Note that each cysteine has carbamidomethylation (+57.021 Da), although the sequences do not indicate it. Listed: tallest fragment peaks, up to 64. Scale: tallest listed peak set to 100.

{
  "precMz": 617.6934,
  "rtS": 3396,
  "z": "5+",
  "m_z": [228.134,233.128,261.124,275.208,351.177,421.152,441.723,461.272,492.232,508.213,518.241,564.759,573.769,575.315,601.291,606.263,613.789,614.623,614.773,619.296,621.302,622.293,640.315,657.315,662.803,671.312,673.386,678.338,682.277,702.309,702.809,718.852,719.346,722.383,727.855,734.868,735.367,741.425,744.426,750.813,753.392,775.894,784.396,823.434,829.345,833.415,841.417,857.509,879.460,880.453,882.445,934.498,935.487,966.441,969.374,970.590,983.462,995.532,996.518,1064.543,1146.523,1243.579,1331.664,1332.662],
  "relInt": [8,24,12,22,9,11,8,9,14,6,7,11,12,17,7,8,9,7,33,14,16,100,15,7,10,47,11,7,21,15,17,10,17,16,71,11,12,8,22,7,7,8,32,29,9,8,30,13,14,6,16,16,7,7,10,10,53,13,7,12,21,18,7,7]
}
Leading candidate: NVHSEDFENRILLNCPYCTFNADKK
Reliability: very high, 99%
PTMs: only the fixed ones
Molecular formula: C133H202N38O43S2
Precursor error: +2.5 ppm
Bonds covered: 16 of 24
Taxon: Homo sapiens
Observed mass: 3083.431 Da
Matched peaks: 275.21 -> y2, 461.27 -> y4, 575.32 -> y5, 722.38 -> y6, 823.43 -> y7, 983.46 -> y8, 492.23 -> y8(2+), 1146.52 -> y9, 573.77 -> y9(2+), 1243.58 -> y10, 622.29 -> y10(2+), 702.31 -> y11(2+), 351.18 -> b3, 682.28 -> b6, 829.35 -> b7, 614.77 -> b10(2+), 671.31 -> b11(2+), 727.86 -> b12(2+), 784.40 -> b13(2+), 841.42 -> b14(2+), 614.62 -> b15(3+), 966.44 -> y8-NH3, 564.76 -> y9-H2O(2+), 750.81 -> y12-NH3(2+), 606.26 -> b10-NH3(2+), 662.80 -> b11-NH3(2+), 718.85 -> b12-H2O(2+), 719.35 -> b12-NH3(2+), 775.89 -> b13-NH3(2+), 228.13 -> int. LN, 233.13 -> int. PY-CO, 261.12 -> int. PY, 421.15 -> int. CPY, 702.81 -> y11(2+)+i

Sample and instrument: The sample originates from Homo sapiens. The sample: strain: U2OS; treatment: hydroxyurea; time: 24 h; extract: His10-SUMO-2 conjugate purification (denaturing). Digestion of the proteins employed trypsin. Fragmentation was done with HCD.